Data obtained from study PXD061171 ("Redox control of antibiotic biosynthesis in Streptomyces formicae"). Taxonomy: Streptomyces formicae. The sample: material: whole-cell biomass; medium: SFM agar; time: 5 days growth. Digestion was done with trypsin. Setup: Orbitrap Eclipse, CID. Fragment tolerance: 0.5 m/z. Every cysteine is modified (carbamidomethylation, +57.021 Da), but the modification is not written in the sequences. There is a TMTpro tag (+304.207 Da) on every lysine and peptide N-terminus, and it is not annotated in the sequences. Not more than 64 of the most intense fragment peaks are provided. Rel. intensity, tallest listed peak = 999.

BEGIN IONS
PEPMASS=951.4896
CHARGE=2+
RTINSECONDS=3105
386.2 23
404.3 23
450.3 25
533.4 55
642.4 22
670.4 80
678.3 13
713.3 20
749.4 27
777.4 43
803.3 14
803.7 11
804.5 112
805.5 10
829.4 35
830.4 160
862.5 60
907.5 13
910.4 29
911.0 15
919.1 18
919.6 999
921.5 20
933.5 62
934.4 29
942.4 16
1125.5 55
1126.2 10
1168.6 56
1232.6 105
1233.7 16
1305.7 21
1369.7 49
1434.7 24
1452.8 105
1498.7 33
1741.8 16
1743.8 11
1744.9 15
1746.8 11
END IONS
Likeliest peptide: VEHPATADVLDAM[Oxidation]GR
Confidence: 90%
Modifications: oxidation on M13
Chemical formula: C74[13C]7H133N21[15N]2O27S
Theoretical neutral mass: 1900.9638 Da
Mass error: +0.5 ppm
Matched intensity: 27%
Bonds covered: 6 of 14
From protein: Uncharacterized protein (KY5_1824c, A0A291Q5F9)
Position in protein: 446-460
Species: Streptomyces formicae
Precursor neutral mass: 1900.965 Da
Annotation: 450.3 [y4]; 678.3 [y6]; 777.4 [y7]; 1232.6 [y12]; 1369.7 [y13]; 1498.7 [y14]; 404.3 [b1]; 533.4 [b2]; 670.4 [b3]; 1125.5 [b8]; 1452.8 [b11]; 749.4 [b4-H2O]; 1434.7 [b11-H2O]; 642.4 [a3]; 1233.7 [y12 isotope]